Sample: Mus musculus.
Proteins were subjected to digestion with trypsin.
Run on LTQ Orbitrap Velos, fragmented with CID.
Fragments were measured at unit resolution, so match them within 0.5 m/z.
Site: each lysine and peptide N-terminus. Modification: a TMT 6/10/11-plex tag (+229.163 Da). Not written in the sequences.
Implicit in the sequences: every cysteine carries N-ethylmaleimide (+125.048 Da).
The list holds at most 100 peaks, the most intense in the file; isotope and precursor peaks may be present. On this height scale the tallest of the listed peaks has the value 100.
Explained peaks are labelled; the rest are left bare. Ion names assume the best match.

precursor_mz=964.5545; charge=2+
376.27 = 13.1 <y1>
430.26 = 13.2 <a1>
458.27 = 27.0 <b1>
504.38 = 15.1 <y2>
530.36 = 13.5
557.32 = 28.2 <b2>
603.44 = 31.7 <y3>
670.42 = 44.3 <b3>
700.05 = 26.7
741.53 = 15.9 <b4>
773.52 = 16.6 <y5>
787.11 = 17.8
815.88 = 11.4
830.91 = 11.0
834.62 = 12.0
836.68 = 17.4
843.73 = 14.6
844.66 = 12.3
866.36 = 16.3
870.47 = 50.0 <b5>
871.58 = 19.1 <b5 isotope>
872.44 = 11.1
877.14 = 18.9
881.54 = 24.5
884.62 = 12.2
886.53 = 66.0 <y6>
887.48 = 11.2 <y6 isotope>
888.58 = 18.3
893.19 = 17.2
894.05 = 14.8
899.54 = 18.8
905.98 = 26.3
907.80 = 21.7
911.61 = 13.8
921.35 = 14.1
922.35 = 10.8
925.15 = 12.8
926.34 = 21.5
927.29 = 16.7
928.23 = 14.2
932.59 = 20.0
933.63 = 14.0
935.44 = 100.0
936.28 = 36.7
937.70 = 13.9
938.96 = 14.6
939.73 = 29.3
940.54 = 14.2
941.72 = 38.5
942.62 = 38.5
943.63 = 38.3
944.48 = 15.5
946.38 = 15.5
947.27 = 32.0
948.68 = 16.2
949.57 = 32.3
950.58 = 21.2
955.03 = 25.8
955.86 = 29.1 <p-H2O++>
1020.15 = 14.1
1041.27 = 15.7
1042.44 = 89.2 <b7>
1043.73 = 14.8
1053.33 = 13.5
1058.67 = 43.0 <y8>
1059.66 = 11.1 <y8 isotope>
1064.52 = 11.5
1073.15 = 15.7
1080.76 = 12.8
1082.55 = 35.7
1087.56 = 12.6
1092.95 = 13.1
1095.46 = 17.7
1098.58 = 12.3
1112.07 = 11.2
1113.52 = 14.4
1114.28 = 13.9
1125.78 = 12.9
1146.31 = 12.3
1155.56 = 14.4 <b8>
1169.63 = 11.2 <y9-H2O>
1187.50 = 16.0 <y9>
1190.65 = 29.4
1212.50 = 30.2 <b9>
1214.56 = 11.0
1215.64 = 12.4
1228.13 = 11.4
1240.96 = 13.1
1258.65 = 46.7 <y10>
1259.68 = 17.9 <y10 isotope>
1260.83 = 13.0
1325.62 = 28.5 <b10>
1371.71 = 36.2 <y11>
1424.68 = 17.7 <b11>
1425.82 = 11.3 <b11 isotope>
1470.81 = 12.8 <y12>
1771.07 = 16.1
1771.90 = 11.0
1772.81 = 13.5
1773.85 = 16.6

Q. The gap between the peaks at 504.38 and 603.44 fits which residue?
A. The two peaks differ by 99.06; this matches valine (V), residue mass 99.07.

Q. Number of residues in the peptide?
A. A total of 13 residues.

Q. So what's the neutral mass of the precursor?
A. The expression (m/z − 1.00728) × 2 evaluates to 1927.094 Da.

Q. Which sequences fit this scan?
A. CVIAEGDLGIVQK
Reliability: 99%

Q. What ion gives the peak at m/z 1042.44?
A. m/z 1042.44: b7, the first 7 residues (CVIAEGD), charge 1+.

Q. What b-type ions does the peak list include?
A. b1, b2, b3, b4, b5, b7, b8, b9, b10 and b11.

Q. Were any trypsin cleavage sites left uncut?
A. No missed sites.